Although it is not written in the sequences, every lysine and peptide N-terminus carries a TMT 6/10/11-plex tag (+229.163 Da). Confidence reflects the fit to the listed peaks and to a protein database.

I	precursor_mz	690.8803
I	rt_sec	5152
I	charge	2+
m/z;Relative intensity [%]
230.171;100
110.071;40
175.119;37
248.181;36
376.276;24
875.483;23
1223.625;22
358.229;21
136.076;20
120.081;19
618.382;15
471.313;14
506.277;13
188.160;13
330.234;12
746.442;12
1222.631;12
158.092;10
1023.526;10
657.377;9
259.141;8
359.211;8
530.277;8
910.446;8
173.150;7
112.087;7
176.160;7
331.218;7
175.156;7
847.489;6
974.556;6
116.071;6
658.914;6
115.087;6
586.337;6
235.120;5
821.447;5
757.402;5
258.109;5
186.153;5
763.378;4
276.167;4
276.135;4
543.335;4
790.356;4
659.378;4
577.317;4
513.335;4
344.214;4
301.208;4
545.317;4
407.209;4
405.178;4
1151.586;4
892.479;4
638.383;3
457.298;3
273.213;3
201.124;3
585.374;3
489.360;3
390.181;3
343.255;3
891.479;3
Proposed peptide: QLFQEVMTR
Match probability: 0.99
Lower-ranked matches: none
PTMs: only the fixed ones | Elemental formula: C58[13C]4H102N15[15N]O17S | Bonds covered: 8 of 8 | Protein match: Nuclear receptor coactivator 1 (NCOA1, Q15788) | Taxon: Homo sapiens | Stretches of unproven order: none
Interpreted peaks:
- 112.087: imm R-NH3
- 120.081: imm F
- 158.092: y1-NH3
- 175.119: y1
- 230.171: tag ion
- 259.141: y2-NH3
- 276.167: y2
- 330.234: a1
- 358.229: b1
- 390.181: y3-NH3
- 405.178: int FQE
- 407.209: y3
- 471.313: b2
- 506.277: y4
- 618.382: b3
- 746.442: b4
- 763.378: y6
- 847.489: a5
- 875.483: b5
- 910.446: y7
- 974.556: b6
- 1023.526: y8

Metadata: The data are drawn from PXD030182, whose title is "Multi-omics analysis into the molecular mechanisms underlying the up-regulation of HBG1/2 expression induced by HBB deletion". The sample under study is from Homo sapiens. Sample conditions: strain: HUDEP2; material: cells; mixed conditions: wild type and HBB knockout. The proteins underwent trypsin digestion. How were the spectra acquired? On LTQ Orbitrap, using HCD.